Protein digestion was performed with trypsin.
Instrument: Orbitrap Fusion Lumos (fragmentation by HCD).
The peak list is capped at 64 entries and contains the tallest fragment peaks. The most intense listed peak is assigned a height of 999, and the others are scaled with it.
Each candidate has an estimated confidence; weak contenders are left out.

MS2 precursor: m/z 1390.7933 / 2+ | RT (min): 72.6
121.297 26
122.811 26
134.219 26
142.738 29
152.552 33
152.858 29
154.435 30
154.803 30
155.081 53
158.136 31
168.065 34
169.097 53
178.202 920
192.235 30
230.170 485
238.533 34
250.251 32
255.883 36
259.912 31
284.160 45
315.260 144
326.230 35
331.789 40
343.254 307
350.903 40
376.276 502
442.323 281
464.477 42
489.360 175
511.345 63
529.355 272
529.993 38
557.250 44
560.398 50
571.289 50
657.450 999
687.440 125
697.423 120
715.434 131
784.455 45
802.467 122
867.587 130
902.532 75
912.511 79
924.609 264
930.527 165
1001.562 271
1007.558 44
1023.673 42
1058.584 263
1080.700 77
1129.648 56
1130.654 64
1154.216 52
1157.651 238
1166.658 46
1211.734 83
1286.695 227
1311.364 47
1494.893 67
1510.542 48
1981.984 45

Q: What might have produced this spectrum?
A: [TMT6plex]-IVSWSQAGVEPSVMGVGPIPAIK[TMT6plex] (confident)

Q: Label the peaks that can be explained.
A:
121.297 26 unassigned
122.811 26 unassigned
134.219 26 unassigned
142.738 29 unassigned
152.552 33 unassigned
152.858 29 unassigned
154.435 30 unassigned
154.803 30 unassigned
155.081 53 int. GP
158.136 31 unassigned
168.065 34 unassigned
169.097 53 int. PA
178.202 920 unassigned
192.235 30 unassigned
230.170 485 tag ion
238.533 34 unassigned
250.251 32 unassigned
255.883 36 unassigned
259.912 31 unassigned
284.160 45 int. PSV
315.260 144 a1
326.230 35 unassigned
331.789 40 unassigned
343.254 307 b1
350.903 40 unassigned
376.276 502 y1
442.323 281 b2
464.477 42 unassigned
489.360 175 y2
511.345 63 b3-H2O
529.355 272 b3
529.993 38 unassigned
557.250 44 unassigned
560.398 50 y3
571.289 50 int. PSVMGV
657.450 999 y4
687.440 125 a4
697.423 120 b4-H2O
715.434 131 b4
784.455 45 b5-H2O
802.467 122 b5
867.587 130 y6
902.532 75 a6
912.511 79 b6-H2O
924.609 264 y7
930.527 165 b6
1001.562 271 b7
1007.558 44 unassigned
1023.673 42 y8
1058.584 263 b8
1080.700 77 y9
1129.648 56 unassigned
1130.654 64 unassigned
1154.216 52 unassigned
1157.651 238 b9
1166.658 46 unassigned
1211.734 83 y10
1286.695 227 b10
1311.364 47 unassigned
1494.893 67 y13
1510.542 48 unassigned
1981.984 45 unassigned

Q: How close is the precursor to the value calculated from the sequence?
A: Expected m/z 1390.7929; deviation +0.3 ppm.

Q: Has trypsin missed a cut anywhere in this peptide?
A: There are none.